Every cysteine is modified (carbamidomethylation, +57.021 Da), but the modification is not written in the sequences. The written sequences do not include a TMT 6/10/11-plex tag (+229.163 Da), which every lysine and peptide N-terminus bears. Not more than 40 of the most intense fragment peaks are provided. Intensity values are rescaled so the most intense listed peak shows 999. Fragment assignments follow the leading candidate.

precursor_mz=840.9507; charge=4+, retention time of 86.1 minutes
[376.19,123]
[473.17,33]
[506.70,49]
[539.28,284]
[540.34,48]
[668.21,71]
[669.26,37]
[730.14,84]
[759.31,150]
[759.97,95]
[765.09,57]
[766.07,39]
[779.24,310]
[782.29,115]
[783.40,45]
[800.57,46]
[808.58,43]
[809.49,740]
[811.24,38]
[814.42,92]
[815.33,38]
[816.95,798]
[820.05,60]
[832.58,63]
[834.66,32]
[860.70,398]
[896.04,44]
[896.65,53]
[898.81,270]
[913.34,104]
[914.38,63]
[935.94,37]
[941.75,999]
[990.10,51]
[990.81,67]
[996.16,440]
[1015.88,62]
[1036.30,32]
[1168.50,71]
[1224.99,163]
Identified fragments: y1+ at 376.19, y2+ at 539.28, y3+ at 668.21, y4+ at 782.29, y5+ at 913.34, y16++ at 1036.30, b10++ at 759.31, b17+++ at 730.14, b18++ at 1168.50, b18+++ at 779.24, b19++ at 1224.99, b19+++ at 816.95, b20+++ at 860.70, b21+++ at 898.81, b22+++ at 941.75, b23+++ at 996.16, y2+ isotope at 540.34, y3+ isotope at 669.26, y4+ isotope at 783.40, y5+ isotope at 914.38
Peptide candidates:
  RFNRYPLIIDPSGQATEFIMNEYK [probable]
Mods: only the fixed ones | Monoisotopic mass: 3359.7742 Da | Precursor mass error: -0.2 ppm | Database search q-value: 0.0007 | Protein match: Cytoplasmic dynein 1 heavy chain 1 (Dync1h1, Q9JHU4) | Protein positions: 3580-3603 | Species: Mus musculus

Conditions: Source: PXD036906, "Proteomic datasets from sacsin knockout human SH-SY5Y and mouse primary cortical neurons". The origin of the sample is Mus musculus. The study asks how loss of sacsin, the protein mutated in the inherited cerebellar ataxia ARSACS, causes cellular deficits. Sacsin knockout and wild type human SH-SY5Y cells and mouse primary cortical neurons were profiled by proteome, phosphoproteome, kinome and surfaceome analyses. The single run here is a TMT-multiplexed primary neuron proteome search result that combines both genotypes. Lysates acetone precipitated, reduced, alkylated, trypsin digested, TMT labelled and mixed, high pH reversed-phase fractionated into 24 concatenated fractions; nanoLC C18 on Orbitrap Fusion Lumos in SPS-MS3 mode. The protease here was trypsin. Precursor fragmentation: CID. Fragment m/z values are accurate only to about 0.5.